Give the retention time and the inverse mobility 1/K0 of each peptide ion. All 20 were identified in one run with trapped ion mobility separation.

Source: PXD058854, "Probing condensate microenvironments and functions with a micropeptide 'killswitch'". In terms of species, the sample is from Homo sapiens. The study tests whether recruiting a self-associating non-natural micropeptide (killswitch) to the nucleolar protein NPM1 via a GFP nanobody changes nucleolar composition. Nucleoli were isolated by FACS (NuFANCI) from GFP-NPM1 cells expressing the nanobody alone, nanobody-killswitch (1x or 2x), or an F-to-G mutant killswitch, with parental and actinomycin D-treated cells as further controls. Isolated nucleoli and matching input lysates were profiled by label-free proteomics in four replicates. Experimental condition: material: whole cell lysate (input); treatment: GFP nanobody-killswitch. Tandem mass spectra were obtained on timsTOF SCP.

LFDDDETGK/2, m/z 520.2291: 18.7 min, 1/K0 0.841
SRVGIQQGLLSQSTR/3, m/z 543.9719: 26.3 min, 1/K0 0.840
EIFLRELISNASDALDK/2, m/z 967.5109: 54.8 min, 1/K0 1.210
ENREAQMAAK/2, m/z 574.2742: 10.9 min, 1/K0 0.911
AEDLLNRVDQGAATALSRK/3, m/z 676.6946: 37.1 min, 1/K0 0.964
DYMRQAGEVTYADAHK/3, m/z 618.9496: 21.7 min, 1/K0 0.915
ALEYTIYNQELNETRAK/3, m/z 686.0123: 32.7 min, 1/K0 0.939
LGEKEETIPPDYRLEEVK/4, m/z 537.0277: 29.2 min, 1/K0 0.856
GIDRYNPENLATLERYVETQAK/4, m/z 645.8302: 44.4 min, 1/K0 0.875
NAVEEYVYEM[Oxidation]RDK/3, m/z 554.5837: 33.7 min, 1/K0 0.823
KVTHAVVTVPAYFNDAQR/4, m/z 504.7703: 31.2 min, 1/K0 0.863
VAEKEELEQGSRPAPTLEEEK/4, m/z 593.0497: 20.5 min, 1/K0 0.916
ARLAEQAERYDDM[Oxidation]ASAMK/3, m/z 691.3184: 27.3 min, 1/K0 0.908
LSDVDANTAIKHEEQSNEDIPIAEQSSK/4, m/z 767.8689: 29.7 min, 1/K0 1.012
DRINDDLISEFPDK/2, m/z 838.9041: 37.6 min, 1/K0 1.063
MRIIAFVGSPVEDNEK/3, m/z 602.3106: 39.6 min, 1/K0 0.830
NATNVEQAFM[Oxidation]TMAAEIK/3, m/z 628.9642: 52.6 min, 1/K0 0.869
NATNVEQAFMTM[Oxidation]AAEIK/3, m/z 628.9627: 57.8 min, 1/K0 0.887
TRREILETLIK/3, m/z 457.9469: 30.5 min, 1/K0 0.790
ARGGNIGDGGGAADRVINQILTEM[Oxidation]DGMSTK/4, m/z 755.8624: 53.1 min, 1/K0 1.010